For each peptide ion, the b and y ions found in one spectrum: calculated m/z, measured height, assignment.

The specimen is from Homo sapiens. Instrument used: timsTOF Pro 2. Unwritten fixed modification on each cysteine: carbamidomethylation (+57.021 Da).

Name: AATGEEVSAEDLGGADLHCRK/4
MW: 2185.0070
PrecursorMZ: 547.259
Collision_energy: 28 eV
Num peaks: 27
414.7109 61 y6(2+)
450.2294 60 y7(2+)
463.2446 100 y3
478.7402 79 y8(2+)
507.2509 57 y9(2+)
559.2358 62 b6
563.7929 73 y10(2+)
600.3035 54 y4
621.3064 90 y11(2+)
658.3043 78 b7
685.8277 62 y12(2+)
713.3875 43 y5
721.3463 55 y13(2+)
745.3363 94 b8
764.8622 70 y14(2+)
814.3965 66 y15(2+)
816.3734 43 b9
828.4145 59 y6
878.9178 44 y16(2+)
899.4516 22 y7
943.4391 57 y17(2+)
945.4160 42 b10
956.4731 18 y8
1013.4945 35 y9
1060.4429 57 b11
1126.5786 30 y10
1287.5699 20 b14

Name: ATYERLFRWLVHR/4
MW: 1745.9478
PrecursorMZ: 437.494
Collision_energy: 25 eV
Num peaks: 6
312.1779 44 y2
411.2463 100 y3
433.7590 99 y6(2+)
519.2800 72 b8(2+)
524.3303 85 y4
1037.5527 60 b8

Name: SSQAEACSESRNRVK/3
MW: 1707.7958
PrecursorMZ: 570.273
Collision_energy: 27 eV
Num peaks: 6
303.1299 10 b3
374.1670 45 b4
603.8040 50 y10(2+)
668.3253 46 y11(2+)
703.8439 100 y12(2+)
767.8732 49 y13(2+)

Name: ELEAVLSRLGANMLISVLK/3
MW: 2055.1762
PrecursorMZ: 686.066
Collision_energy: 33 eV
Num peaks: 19
443.2137 34 b4
446.2973 62 y4
449.7533 62 b8(2+)
542.2820 52 b5
559.3813 41 y5
655.3661 51 b6
657.9000 54 y12(2+)
672.4655 40 y6
701.4160 98 y13(2+)
757.9580 78 y14(2+)
803.5059 47 y7
807.4922 57 y15(2+)
843.0107 45 y16(2+)
899.0005 57 b17(2+)
907.5320 100 y17(2+)
955.5426 95 b18(2+)
1011.5833 25 b9
1139.6418 41 b11
1253.6848 31 b12

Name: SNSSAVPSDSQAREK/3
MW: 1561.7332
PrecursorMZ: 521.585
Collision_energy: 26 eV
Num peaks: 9
316.1797 52 y5(2+)
447.1834 49 b5
509.2516 98 y9(2+)
558.7858 75 y10(2+)
594.3044 6 y11(2+)
637.8204 64 y12(2+)
681.3364 43 y13(2+)
1017.4960 100 y9
1274.6335 32 y12

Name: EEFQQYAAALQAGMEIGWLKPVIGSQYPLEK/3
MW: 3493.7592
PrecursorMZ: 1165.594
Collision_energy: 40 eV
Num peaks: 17
534.2195 85 b4
662.2780 90 b5
679.8876 35 y12(2+)
736.4296 54 y13(2+)
825.3414 58 b6
896.3785 64 b7
967.4156 23 b8
1108.5928 55 y20(2+)
1151.5367 55 b10
1172.6221 77 y21(2+)
1181.5804 75 b21(2+)
1229.1642 65 y22(2+)
1264.6827 53 y23(2+)
1300.2013 100 y24(2+)
1335.7198 8 y25(2+)
1417.2515 44 y26(2+)
1481.2808 57 y27(2+)

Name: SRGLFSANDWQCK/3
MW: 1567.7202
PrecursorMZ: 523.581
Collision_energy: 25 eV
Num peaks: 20
307.1435 63 y2
360.1954 64 b7(2+)
368.6578 81 y5(2+)
414.2459 51 b4
425.6793 77 y6(2+)
435.2020 48 y3
461.1978 58 y7(2+)
474.7303 56 b9(2+)
561.3143 40 b5
621.2814 79 y4
648.3464 100 b6
711.8146 45 b12(2+)
719.3835 68 b7
736.3083 60 y5
741.3513 64 y12(2+)
833.4265 47 b8
850.3512 61 y6
921.3883 42 y7
948.4534 56 b9
1008.4203 27 y8

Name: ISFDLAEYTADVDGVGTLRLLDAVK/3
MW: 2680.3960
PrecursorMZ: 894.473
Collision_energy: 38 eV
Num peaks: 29
201.1234 41 b2
317.2183 25 y3
348.1918 26 b3
432.2453 18 y4
463.2187 64 b4
576.3028 61 b5
621.3824 20 y12(2+)
647.3399 48 b6
678.8959 26 y13(2+)
728.4301 37 y14(2+)
776.3825 23 b7
785.9436 27 y15(2+)
821.4622 38 y16(2+)
871.9860 35 y17(2+)
939.4458 25 b8
953.5176 60 y18(2+)
1018.0389 66 y19(2+)
1040.4935 13 b9
1053.5575 100 y20(2+)
1085.6677 20 y10
1110.0995 25 y21(2+)
1125.5863 27 b21(2+)
1167.6130 26 y22(2+)
1184.7361 11 y11
1218.6183 14 b23(2+)
1226.5576 11 b11
1241.1472 37 y23(2+)
1241.7576 12 y12
1284.6632 26 y24(2+)

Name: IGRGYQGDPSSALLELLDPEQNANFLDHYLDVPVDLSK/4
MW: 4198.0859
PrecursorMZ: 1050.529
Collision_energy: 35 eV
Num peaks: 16
462.2558 43 y4
547.2987 15 b5
595.2834 79 b12(2+)
651.8255 65 b13(2+)
658.3770 38 y6
708.3675 86 b14(2+)
757.3985 36 y13(2+)
829.4308 99 b16(2+)
847.4057 53 b8
872.4724 99 y8
885.9729 34 b17(2+)
943.4863 100 b18(2+)
1157.5712 49 y20(2+)
1215.0846 50 y21(2+)
1271.6266 48 y22(2+)
1328.1687 45 y23(2+)